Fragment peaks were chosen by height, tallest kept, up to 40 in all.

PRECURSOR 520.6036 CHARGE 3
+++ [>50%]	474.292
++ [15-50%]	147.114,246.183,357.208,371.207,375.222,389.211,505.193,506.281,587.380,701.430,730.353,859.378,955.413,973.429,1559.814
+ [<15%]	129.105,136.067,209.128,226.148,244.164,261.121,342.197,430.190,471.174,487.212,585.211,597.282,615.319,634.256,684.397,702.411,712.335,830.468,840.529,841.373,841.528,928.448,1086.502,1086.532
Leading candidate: KPYPEDENLVEVK
Estimated probability: 99%
Precursor mass error: +0.7 ppm
Matched intensity: 77%
Backbone bonds with an ion: 9 of 12
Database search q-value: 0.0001
Protein match: Aminopeptidase (npepps, A0A8C4HM82)
Residues: 229-241
Species: Dicentrarchus labrax
Observed mass: 1558.789 Da
Order not shown by the fragments: K1-Y3, P4-E5
Identified fragments: y1 = 147.114; b2-NH3 = 209.128; y2 = 246.183; y3-H2O = 357.208; b3-H2O = 371.207; y3 = 375.222; b3 = 389.211; b7++ = 430.190; int. PEDE = 471.174; y4 = 474.292; b8++ = 487.212; int. YPED = 505.193; y5 = 587.380; b5 = 615.319; y6-NH3 = 684.397; y6 = 701.430; b6-H2O = 712.335; b6 = 730.353; y7 = 830.468; b7-H2O = 841.373; b7 = 859.378; y8-NH3 = 928.448; b8-H2O = 955.413; b8 = 973.429; b9 = 1086.502

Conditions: This one is from Dicentrarchus labrax. The digesting enzyme was trypsin. Which instrument? TripleTOF 5600.